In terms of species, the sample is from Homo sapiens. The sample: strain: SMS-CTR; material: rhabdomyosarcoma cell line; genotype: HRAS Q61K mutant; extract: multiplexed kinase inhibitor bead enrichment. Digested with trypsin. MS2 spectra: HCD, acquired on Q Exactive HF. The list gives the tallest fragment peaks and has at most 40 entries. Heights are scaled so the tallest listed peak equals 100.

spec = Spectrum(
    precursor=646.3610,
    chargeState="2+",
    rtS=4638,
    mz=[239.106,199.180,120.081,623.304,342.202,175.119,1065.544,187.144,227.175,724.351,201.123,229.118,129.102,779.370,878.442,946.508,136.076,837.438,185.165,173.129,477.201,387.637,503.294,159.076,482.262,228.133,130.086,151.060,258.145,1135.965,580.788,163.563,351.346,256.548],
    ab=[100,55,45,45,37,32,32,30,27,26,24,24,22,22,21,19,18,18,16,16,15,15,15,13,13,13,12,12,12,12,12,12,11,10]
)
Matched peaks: 199.180 a(2); 623.304 y(5); 342.202 b(3); 1065.544 y(9); 227.175 b(2); 724.351 y(6); 129.102 y(1)-H2O; 136.076 Y immonium; 837.438 y(7); 477.201 int(TPYD); 130.086 y(1)-NH3
Call: IIDILTPYDTK - 99%
Mods: none
Elemental formula: C60H98N12O19
Theoretical neutral mass: 1290.7071 Da
Precursor mass error: +0.3 ppm
Matched intensity: 38%
Cleavages seen: 5 of 10
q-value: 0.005
From protein: Phosphatidylinositol 5-phosphate 4-kinase type-2 beta (PIP4K2B, P78356)
Location: 367-377
Organism: Homo sapiens
Specificity: one end was not made by the enzyme